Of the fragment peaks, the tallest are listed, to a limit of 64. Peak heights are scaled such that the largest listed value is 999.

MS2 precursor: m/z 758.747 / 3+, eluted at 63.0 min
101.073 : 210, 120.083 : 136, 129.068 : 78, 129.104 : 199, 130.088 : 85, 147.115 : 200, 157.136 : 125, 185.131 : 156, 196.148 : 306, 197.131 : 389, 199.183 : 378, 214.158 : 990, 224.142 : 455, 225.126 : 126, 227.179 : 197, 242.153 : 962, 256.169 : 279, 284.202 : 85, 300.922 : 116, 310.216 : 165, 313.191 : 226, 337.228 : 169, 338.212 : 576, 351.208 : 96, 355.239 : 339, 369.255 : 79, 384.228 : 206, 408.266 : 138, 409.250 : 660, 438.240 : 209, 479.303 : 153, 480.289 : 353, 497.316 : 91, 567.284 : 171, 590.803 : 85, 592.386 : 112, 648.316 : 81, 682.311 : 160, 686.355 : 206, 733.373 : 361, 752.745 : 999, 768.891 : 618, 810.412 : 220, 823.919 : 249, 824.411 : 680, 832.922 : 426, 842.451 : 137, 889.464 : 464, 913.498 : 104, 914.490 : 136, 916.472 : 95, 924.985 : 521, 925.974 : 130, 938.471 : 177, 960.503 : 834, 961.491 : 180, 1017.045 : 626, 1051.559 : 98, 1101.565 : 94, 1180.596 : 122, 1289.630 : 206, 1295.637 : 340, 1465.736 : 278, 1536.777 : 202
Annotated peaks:
m/z 147.12: y_1 +K
m/z 351.21: y_3 +GF
m/z 438.24: y_4 +S
m/z 567.28: y_5 +E
m/z 682.31: y_6 +D
m/z 810.41: y_7 +K
m/z 938.47: y_8 +Q
m/z 1051.56: y_9 +L
m/z 1180.60: y_10 +E
m/z 590.80: y_10 2+
m/z 1295.64: y_11 +D
m/z 648.32: y_11 2+
m/z 1465.74: y_13 +GI
m/z 733.37: y_13 2+
m/z 1536.78: y_14 +A
m/z 768.89: y_14 2+
m/z 832.92: y_15 2+ +Q
m/z 889.46: y_16 2+ +I
m/z 924.99: y_17 2+ +A
m/z 960.50: y_18 2+ +A
m/z 1017.05: y_19 2+ +I
m/z 242.15: b_2 +QL
m/z 355.24: b_3 +I
m/z 497.32: b_5 +AA
m/z 129.10: y_1-H2O
m/z 130.09: y_1-NH3
m/z 823.92: y_15-H2O 2+
m/z 824.41: y_15-NH3 2+
m/z 916.47: y_17-NH3 2+
m/z 224.14: b_2-H2O
m/z 225.13: b_2-NH3
m/z 337.23: b_3-H2O
m/z 338.21: b_3-NH3
m/z 408.27: b_4-H2O
m/z 409.25: b_4-NH3
m/z 479.30: b_5-H2O
m/z 480.29: b_5-NH3
m/z 592.39: b_6-H2O
m/z 101.07: a_1
m/z 214.16: a_2
m/z 752.75: prec-H2O 3+
m/z 129.07: internal AG
m/z 157.14: internal IA-CO
m/z 185.13: internal IA
m/z 199.18: internal LI-CO
m/z 227.18: internal LI
m/z 256.17: internal IAA
m/z 313.19: internal AIQ
m/z 369.26: internal LIAA
m/z 384.23: internal AAIQ
m/z 120.08: F immonium
Peptide call: QLIAAIQAGIDELQKDESGFK (0.99)
Molecular formula: C100H164N26O34
Calculated mass: 2273.1903 Da
Measured neutral mass: 2273.219 Da
Residues whose order the peaks leave open: Q1-L2, G9-I10, G19-F20

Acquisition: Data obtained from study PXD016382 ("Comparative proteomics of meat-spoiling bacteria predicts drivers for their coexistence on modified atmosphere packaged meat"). Sample details: material: bacterial cells; medium: meat simulation medium; time: exponential growth phase. Digestion protease: trypsin. Fragmentation: HCD; instrument: Q Exactive HF-X.